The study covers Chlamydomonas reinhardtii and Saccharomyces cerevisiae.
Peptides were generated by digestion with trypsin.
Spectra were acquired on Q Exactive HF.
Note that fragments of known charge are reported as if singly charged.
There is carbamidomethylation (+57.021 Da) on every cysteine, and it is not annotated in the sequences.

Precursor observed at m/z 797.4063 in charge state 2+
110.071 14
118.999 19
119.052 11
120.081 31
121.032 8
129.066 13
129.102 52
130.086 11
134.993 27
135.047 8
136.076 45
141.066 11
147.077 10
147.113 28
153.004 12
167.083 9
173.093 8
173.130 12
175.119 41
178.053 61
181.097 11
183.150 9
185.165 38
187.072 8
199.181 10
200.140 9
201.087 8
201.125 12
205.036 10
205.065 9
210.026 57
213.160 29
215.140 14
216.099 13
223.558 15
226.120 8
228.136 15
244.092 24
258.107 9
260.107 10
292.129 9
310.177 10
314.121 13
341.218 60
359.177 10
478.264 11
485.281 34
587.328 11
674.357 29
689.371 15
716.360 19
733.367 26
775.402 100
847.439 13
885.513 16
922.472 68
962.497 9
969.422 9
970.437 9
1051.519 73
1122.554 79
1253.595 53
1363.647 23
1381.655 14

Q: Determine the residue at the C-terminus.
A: The residue is arginine (R).

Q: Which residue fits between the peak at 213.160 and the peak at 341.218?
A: The residue matching the gap of 128.058 is glutamine (Q), residue mass 128.059.

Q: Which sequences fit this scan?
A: IVQMAEFTSGNLQR [secure]

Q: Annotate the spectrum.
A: 175.119 y1, 587.328 y5, 674.357 y6, 775.402 y7, 922.472 y8, 1051.519 y9, 1122.554 y10, 1253.595 y11, 1381.655 y12, 213.160 b2, 341.218 b3, 1363.647 y12-18, 185.165 a2, 173.093 internal-AE-28, 200.140 internal-VQ-28, 201.087 internal-AE, 228.136 internal-VQ, 260.107 internal-QM, 359.177 internal-VQM, 120.081 immonium F

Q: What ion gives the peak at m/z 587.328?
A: The signal at m/z 587.328 corresponds to y5, namely the last 5 residues (GNLQR), charge 1+.